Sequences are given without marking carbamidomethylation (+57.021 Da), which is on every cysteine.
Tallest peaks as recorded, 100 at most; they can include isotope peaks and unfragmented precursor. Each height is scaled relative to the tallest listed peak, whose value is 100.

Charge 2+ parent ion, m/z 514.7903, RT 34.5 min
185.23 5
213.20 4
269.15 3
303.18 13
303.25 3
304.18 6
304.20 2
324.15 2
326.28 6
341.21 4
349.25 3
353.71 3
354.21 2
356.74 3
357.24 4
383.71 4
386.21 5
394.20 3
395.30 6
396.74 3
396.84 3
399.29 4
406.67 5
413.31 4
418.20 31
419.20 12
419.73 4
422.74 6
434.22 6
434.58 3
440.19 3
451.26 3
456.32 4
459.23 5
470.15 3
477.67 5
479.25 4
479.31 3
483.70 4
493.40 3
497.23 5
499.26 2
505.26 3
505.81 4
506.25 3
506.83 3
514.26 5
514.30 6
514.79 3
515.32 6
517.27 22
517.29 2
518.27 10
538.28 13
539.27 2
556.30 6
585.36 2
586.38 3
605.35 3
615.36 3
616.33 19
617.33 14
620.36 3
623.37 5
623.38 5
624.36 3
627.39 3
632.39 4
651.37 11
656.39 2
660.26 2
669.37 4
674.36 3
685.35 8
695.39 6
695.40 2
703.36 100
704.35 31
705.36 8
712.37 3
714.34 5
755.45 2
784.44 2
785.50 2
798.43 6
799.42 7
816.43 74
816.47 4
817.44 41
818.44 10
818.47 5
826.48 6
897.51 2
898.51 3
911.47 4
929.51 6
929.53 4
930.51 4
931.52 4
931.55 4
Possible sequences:
  VLLSVVDHF, probability 99%
Calculated mass: 1027.5702 Da
Mass error: -4.1 ppm
Bonds covered: 7 of 8
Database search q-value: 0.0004
Source protein: 26S proteasome non-ATPase regulatory subunit 7 (PSMD7, P51665)
Position in protein: 15-23
Residues the ladder does not order: H8-F9
Ions assigned: 303.18 is y2, 418.20 is y3, 517.27 is y4, 616.33 is y5, 703.36 is y6, 816.43 is y7, 929.51 is y8, 213.20 is b2, 326.28 is b3, 413.31 is b4, 499.26 is y4-H2O, 685.35 is y6-H2O, 798.43 is y7-H2O, 911.47 is y8-H2O, 395.30 is b4-H2O, 185.23 is a2, 419.20 is y3 iso1, 704.35 is y6 iso1

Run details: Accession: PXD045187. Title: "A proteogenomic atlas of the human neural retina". Sample source (organism): Homo sapiens. Digestion was done with chymotrypsin. The spectra were recorded on timsTOF Pro 2. Expect fragment mass errors of up to 0.5 m/z.